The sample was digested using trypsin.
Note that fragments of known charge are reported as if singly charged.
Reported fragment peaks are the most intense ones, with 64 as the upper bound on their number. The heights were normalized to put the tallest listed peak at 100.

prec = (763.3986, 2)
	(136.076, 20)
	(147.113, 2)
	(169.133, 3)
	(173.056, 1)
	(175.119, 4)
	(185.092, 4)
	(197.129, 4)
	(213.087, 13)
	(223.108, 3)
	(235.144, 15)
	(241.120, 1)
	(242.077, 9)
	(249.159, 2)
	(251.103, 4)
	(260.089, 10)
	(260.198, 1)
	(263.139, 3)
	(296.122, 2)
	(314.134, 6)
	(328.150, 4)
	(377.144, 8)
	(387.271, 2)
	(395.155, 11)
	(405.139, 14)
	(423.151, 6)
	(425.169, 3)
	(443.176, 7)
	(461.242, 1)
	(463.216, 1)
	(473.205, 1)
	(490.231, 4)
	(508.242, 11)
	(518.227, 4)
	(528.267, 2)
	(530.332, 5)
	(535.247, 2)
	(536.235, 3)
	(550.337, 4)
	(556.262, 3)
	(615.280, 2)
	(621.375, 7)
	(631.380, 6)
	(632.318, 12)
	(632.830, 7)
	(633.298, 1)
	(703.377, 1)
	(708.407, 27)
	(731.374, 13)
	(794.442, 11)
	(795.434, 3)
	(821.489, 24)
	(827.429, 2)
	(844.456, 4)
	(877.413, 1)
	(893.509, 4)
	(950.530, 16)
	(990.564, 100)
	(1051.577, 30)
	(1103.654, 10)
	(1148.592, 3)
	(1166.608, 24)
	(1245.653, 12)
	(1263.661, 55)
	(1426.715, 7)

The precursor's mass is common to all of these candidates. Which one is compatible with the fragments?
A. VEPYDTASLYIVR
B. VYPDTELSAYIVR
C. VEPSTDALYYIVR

Which one? B, VYPDTELSAYIVR. Totals of matched b and y ions: 5 for A, 12 for B and 4 for C.

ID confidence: 0.99
Fragment annotation: 175.119 -> y1, 387.271 -> y3, 550.337 -> y4, 621.375 -> y5, 708.407 -> y6, 821.489 -> y7, 950.530 -> y8, 1051.577 -> y9, 1166.608 -> y10, 1263.661 -> y11, 1426.715 -> y12, 263.139 -> b2, 1148.592 -> y10-H2O, 1245.653 -> y11-H2O, 235.144 -> a2, 185.092 -> internal PD-CO, 213.087 -> internal PD, 296.122 -> internal PDT-H2O, 314.134 -> internal PDT, 443.176 -> internal PDTE, 556.262 -> internal PDTEL, 136.076 -> imm Y